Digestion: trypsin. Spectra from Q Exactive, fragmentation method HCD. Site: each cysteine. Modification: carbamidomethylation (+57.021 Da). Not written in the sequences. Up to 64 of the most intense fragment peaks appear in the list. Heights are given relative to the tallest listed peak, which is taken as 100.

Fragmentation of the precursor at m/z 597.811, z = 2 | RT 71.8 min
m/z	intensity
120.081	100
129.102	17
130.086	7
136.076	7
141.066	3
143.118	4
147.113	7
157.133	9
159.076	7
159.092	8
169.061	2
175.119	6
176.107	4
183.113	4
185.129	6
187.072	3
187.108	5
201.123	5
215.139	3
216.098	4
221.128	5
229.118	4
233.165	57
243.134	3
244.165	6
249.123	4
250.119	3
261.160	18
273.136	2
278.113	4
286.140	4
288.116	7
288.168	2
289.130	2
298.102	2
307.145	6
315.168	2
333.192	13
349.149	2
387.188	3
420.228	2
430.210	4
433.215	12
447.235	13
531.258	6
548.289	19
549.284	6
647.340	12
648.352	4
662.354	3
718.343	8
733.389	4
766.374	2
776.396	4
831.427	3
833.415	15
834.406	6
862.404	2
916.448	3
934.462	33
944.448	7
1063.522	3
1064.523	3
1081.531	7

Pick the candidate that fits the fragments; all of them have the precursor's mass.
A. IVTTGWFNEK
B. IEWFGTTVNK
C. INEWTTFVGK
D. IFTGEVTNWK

Pick D, IFTGEVTNWK. A count of matched b and y ions gives 2 for A, 5 for B, 2 for C and 9 for D.

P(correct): 99%
Peaks accounted for: 147.113 [y1]; 333.192 [y2]; 447.235 [y3]; 776.396 [y6]; 833.415 [y7]; 934.462 [y8]; 1081.531 [y9]; 261.160 [b2]; 647.340 [b6]; 129.102 [y1-H2O]; 130.086 [y1-NH3]; 430.210 [y3-NH3]; 531.258 [y4-NH3]; 916.448 [y8-H2O]; 1063.522 [y9-H2O]; 233.165 [a2]; 141.066 [int(TG-H2O)]; 159.076 [int(TG)]; 169.061 [int(GE-H2O)]; 183.113 [int(VT-H2O)]; 187.072 [int(GE)]; 201.123 [int(VT)]; 216.098 [int(TN)]; 221.128 [int(FT-CO)]; 229.118 [int(EV)]; 249.123 [int(FT)]; 286.140 [int(GEV)]; 315.168 [int(VTN)]; 387.188 [int(TGEV)]; 120.081 [imm. F]; 159.092 [imm. W]; 1064.523 [y9-H2O M+1]